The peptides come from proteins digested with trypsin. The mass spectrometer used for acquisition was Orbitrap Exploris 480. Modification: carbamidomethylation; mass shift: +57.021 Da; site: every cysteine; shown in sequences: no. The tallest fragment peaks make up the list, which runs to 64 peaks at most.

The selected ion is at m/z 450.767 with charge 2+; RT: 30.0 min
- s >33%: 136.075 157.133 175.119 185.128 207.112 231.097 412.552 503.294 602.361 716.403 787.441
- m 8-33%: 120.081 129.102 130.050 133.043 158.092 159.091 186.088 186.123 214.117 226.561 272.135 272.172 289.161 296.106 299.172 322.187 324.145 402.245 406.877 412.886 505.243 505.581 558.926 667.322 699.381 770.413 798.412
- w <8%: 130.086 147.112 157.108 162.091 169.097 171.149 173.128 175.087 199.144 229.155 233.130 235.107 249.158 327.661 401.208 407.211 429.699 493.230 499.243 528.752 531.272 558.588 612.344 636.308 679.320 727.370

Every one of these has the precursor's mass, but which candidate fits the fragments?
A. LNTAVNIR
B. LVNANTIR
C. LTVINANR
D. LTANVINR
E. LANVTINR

E - LANVTINR. The matched b and y ions number 3 for A, 3 for B, 3 for C, 4 for D and 9 for E.

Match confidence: 99%
What each peak is: {"y(6)": 716.403, "y(4)": 503.294, "y(1)": 175.119, "a(2)": 157.133, "y(7)": 787.441, "b(2)": 185.128, "y(5)": 602.361, "NV-CO internal": 186.123, "b(3)": 299.172, "y(3)": 402.245, "y(6)-NH3": 699.381, "y(7)-NH3": 770.413, "y(2)-NH3": 272.135, "y(1)-NH3": 158.092, "AN internal": 186.088, "y(2)": 289.161, "NV internal": 214.117, "y(1)-H2O": 157.108}